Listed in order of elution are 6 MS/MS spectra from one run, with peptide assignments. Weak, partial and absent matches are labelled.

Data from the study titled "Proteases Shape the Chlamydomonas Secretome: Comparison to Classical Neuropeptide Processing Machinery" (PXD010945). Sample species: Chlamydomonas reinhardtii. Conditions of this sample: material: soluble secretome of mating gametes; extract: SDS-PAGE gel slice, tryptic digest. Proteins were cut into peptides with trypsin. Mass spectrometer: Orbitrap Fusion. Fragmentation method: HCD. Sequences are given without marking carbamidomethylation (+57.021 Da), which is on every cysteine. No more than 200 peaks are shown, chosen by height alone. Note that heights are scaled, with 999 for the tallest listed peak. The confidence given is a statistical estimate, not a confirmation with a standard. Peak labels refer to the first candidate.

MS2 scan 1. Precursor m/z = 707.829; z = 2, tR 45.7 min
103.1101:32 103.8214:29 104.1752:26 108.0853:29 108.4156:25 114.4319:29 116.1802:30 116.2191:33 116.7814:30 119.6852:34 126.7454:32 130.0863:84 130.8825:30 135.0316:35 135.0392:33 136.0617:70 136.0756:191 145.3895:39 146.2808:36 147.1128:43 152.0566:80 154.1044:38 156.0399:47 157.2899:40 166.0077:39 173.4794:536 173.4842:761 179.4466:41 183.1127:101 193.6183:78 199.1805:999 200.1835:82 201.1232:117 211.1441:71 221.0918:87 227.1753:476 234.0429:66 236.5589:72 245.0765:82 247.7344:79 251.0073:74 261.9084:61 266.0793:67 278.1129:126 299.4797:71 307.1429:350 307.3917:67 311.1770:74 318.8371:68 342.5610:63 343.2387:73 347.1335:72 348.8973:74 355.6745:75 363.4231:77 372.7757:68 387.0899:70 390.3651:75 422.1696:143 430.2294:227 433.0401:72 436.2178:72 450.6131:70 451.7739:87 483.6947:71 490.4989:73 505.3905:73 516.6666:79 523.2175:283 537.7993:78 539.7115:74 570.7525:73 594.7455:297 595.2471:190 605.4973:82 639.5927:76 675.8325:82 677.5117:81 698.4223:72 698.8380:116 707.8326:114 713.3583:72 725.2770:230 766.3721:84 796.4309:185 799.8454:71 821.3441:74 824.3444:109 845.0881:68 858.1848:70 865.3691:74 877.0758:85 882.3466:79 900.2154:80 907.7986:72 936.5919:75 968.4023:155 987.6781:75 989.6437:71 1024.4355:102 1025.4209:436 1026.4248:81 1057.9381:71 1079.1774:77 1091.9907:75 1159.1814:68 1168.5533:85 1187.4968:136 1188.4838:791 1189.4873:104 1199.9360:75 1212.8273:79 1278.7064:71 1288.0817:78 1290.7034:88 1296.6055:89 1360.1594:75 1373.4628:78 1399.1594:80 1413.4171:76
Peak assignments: 147.1128 = y1 +K; 307.1429 = y2 +C; 422.1696 = y3 +N[+0.9840]; 523.2175 = y4 +T; 725.2770 = y6 +SD; 824.3444 = y7 +V; 968.4023 = y9 +GS; 1025.4209 = y10 +G; 1188.4838 = y11 +Y; 594.7455 = y11^2; 227.1753 = b2 +II; 130.0863 = y1-NH3; 199.1805 = a2; 707.8326 = prec^2; 278.1129 = int YGG; 136.0756 = imm Y; 200.1835 = a2 13C; 595.2471 = y11^2 13C; 1026.4248 = y10 13C; 1189.4873 = y11 13C
Suggested sequence: IIYGGSVSDTN[+0.9840]CK - firm, 99%
Chemical formula: C59H95N15O23S

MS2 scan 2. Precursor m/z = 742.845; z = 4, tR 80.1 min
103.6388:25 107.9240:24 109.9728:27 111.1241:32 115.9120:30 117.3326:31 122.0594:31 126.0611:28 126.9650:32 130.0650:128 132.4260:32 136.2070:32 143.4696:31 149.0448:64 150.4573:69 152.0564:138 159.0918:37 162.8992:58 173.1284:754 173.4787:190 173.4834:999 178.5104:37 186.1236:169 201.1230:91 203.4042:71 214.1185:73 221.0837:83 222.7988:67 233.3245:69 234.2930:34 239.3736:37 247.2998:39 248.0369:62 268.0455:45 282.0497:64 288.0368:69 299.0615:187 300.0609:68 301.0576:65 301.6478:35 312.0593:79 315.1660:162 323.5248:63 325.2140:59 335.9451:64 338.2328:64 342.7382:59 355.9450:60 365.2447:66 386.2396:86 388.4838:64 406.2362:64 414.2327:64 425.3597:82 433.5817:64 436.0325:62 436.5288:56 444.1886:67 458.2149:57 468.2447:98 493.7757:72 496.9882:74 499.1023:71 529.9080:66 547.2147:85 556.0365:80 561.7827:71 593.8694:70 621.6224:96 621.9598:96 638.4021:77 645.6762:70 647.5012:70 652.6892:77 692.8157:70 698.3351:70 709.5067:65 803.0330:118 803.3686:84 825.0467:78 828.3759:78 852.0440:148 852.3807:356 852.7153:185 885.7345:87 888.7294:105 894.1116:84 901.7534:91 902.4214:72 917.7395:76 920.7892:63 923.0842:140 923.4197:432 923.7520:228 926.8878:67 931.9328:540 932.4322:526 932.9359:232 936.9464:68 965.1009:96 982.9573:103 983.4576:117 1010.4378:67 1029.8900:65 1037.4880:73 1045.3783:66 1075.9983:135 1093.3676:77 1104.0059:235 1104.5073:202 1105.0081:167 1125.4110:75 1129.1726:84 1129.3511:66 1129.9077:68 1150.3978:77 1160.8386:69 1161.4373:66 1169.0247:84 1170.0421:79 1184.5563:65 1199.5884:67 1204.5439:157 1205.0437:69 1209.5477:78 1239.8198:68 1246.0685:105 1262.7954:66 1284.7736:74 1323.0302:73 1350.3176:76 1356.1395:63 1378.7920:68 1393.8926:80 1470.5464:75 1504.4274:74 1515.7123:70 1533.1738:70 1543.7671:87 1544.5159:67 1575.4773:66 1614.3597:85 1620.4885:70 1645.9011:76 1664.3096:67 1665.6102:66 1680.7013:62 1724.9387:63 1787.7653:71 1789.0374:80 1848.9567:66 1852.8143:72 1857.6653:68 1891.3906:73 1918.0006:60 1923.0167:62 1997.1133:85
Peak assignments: 468.2447 = y4; 698.3351 = y6 +TE; 931.9328 = y16^2; 621.6224 = y16^3; 1104.0059 = y19^2 +GWT; 803.0330 = y21^3 +AE; 852.0440 = y22^3 +M[+15.9949]; 923.0842 = y24^3 +NV; 201.1230 = b2 +SI; 315.1660 = b3 +N; 414.2327 = b4 +V; 923.4197 = y16-NH3^2; 173.1284 = a2; 386.2396 = a4; 444.1886 = int AEGW; 159.0918 = imm W; 621.9598 = y16^3 13C; 803.3686 = y21^3 13C; 852.3807 = y22^3 13C; 852.7153 = y22^3 13C2; 932.4322 = y16^2 13C; 932.9359 = y16^2 13C2; 1104.5073 = y19^2 13C; 1105.0081 = y19^2 13C2
Suggested sequence: SINVM[+15.9949]AEGWTPAEKEHCLAETESSFK at M+1 - fair, 65%; or anything else - speculative, 35%

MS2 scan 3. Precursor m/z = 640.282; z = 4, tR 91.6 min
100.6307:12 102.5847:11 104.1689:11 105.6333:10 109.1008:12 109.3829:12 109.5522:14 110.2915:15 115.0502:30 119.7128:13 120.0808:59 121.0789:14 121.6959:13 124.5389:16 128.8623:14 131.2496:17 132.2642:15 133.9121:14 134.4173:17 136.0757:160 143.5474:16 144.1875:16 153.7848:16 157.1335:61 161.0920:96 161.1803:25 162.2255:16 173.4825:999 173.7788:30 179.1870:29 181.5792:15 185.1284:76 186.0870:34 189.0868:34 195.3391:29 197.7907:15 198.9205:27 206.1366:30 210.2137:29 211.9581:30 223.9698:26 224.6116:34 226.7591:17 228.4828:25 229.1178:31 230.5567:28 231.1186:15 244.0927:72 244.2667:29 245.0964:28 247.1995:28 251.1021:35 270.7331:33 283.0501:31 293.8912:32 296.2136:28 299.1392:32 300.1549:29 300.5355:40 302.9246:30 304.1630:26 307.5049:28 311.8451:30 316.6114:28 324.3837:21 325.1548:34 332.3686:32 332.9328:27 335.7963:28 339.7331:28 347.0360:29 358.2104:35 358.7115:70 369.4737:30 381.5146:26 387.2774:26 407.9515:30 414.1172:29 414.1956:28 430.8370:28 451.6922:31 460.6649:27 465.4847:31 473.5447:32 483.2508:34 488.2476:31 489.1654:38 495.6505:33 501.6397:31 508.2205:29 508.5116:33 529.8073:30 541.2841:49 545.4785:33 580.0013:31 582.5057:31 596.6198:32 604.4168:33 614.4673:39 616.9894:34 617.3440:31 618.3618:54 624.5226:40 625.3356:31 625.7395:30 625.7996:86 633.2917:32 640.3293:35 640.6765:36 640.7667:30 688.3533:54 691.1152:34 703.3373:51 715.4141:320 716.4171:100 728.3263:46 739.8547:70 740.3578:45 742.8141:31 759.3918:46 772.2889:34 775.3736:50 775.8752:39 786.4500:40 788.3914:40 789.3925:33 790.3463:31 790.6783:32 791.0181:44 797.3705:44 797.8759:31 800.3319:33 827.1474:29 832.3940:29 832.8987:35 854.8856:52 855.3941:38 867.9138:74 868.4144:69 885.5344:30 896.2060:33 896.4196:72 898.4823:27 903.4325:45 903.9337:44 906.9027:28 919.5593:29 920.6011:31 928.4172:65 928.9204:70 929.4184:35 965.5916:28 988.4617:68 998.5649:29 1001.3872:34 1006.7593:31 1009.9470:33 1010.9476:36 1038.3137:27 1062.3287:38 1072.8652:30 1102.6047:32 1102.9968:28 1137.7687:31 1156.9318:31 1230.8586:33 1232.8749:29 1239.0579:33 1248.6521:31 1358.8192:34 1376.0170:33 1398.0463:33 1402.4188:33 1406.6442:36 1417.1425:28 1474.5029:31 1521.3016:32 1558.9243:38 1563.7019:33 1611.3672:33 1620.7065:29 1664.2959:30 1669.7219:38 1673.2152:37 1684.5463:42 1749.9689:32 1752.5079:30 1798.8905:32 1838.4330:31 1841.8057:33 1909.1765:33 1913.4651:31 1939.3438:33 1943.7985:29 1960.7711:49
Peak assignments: 797.3705 = y13^2; 854.8856 = y14^2 +D; 928.4172 = y15^2 +F; 1009.9470 = y16^2 +Y; 189.0868 = b2 +TS; 896.4196 = y15-CH4SO^2; 161.0920 = a2; 120.0808 = imm F; 136.0757 = imm Y; 797.8759 = y13^2 13C; 855.3941 = y14^2 13C; 928.9204 = y15^2 13C; 929.4184 = y15^2 13C2
Suggested sequence: TSADYYFDSYSHFGIHEEM[+15.9949]LK at M+2 - tentative, 60%; or anything else - tentative, 40%

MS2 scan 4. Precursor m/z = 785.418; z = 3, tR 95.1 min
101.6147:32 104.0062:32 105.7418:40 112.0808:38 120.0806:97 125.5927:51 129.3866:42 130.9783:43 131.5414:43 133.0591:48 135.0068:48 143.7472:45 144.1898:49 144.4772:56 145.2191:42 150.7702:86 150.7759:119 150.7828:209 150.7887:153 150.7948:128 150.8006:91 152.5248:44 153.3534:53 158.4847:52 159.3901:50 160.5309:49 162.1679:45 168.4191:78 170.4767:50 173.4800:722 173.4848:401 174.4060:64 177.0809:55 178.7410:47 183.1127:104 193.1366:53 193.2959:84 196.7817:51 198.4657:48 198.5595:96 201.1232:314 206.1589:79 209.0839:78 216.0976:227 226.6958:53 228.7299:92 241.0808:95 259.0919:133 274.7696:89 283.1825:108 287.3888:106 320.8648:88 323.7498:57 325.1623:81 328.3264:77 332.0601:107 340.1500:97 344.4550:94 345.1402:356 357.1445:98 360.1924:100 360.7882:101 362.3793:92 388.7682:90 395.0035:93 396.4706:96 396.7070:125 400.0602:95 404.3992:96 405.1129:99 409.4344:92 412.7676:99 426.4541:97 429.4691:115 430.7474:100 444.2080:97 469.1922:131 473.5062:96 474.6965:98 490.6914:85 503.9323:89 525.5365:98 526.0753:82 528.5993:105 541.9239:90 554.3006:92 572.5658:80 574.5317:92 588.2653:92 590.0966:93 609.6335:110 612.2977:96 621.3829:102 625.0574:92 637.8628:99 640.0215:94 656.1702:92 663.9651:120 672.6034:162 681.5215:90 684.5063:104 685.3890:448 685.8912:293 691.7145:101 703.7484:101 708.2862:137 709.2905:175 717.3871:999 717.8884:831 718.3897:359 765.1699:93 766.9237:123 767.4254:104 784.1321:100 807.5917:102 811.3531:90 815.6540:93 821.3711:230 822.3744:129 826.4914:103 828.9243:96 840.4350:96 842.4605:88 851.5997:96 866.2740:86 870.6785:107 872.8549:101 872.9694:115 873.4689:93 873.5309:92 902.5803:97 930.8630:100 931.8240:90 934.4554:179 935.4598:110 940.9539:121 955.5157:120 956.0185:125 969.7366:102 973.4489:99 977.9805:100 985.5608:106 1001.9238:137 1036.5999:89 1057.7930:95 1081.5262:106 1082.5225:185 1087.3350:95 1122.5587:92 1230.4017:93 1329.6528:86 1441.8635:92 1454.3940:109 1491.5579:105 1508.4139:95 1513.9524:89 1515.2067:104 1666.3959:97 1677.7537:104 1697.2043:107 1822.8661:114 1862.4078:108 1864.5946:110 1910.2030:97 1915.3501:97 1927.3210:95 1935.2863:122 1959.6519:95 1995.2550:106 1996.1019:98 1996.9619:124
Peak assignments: 717.3871 = y13^2; 766.9237 = y14^2 +V; 955.5157 = y17^2 +YTL; 216.0976 = b2 +TN; 345.1402 = b3 +E; 444.2080 = b4 +V; 685.3890 = y13-CH4SO^2; 685.8912 = y13-CH4SO^2 13C; 717.8884 = y13^2 13C; 718.3897 = y13^2 13C2; 767.4254 = y14^2 13C; 956.0185 = y17^2 13C
Suggested sequence: TNEVYTLVPPNAM[+15.9949]VHNIVIGR at M+1 - tentative, 50%; or anything else - tentative, 50%

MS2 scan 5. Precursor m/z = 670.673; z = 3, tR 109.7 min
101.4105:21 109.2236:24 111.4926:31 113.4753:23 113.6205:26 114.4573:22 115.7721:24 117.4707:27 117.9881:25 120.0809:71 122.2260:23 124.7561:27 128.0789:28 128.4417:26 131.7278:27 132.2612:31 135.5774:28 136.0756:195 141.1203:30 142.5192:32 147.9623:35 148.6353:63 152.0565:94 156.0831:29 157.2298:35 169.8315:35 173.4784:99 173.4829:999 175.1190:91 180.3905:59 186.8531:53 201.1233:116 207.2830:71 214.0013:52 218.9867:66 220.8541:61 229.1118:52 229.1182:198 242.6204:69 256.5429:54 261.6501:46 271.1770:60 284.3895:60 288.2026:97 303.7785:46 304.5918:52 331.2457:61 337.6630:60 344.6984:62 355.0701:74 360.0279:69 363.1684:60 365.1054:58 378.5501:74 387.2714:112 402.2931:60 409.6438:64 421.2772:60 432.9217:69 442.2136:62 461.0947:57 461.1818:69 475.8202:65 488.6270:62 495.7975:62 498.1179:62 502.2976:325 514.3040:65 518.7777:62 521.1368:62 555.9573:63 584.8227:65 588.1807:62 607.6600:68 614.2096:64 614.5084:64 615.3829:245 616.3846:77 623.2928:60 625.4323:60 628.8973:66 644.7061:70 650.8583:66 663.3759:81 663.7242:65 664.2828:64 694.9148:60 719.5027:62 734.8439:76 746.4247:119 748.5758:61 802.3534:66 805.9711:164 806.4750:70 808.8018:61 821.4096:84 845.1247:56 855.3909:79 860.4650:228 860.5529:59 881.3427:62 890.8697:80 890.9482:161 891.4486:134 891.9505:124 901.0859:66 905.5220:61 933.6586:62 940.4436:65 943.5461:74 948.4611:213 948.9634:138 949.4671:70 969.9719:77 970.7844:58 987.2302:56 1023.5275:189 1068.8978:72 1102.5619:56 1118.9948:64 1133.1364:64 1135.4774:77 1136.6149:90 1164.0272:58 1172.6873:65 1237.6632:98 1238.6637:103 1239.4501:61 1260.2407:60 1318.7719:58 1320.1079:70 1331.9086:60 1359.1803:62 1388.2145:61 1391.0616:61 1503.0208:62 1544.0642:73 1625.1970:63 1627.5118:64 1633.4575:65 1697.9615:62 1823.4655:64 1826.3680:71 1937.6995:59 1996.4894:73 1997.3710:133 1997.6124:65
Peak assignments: 175.1190 = y1 +R; 288.2026 = y2 +L; 387.2714 = y3 +V; 502.2976 = y4 +D; 615.3829 = y5 +I; 746.4247 = y6 +M; 860.4650 = y7 +N; 1023.5275 = y8 +Y; 1136.6149 = y9 +L; 1237.6632 = y10 +T; 890.9482 = y15^2; 948.4611 = y16^2 +D; 229.1182 = b2 +ID; 271.1770 = y2-NH3; 855.3909 = b8-H2O; 623.2928 = b11-H2O^2; 201.1233 = a2; 136.0756 = imm Y; 616.3846 = y5 13C; 891.4486 = y15^2 13C; 891.9505 = y15^2 13C2; 948.9634 = y16^2 13C; 949.4671 = y16^2 13C2; 1238.6637 = y10 13C
Suggested sequence: IDANDDKTLYNMIDVLR at M+1 - firm, 99%
Chemical formula: C86H141N23O30S

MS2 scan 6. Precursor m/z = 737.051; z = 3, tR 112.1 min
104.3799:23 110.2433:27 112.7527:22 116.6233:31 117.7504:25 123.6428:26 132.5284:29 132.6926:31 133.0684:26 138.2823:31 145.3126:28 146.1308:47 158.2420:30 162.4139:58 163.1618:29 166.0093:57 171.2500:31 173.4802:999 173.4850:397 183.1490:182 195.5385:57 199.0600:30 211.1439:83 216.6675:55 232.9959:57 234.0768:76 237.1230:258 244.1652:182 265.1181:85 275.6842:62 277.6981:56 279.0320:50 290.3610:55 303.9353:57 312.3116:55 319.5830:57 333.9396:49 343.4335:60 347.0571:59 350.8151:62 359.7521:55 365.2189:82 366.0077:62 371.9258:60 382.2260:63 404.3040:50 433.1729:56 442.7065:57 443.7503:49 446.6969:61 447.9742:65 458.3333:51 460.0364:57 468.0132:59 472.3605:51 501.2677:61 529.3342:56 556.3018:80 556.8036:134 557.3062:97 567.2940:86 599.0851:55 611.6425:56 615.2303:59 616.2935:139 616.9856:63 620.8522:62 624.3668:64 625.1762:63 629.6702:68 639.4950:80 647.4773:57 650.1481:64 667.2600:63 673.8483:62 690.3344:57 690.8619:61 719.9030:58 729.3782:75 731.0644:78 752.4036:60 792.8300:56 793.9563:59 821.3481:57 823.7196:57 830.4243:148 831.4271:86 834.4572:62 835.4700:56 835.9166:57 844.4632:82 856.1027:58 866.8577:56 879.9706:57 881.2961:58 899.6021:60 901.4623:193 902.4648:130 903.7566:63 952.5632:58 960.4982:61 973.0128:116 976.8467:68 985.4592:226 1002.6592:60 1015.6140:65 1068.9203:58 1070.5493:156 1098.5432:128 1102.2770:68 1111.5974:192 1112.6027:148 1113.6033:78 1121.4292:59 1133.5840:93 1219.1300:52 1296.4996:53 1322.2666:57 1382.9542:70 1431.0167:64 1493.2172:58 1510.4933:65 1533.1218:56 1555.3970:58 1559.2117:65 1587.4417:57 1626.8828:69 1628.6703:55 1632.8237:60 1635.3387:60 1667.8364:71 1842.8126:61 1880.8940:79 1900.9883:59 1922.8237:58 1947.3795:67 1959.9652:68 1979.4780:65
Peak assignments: nothing assigned
Suggested sequence: none found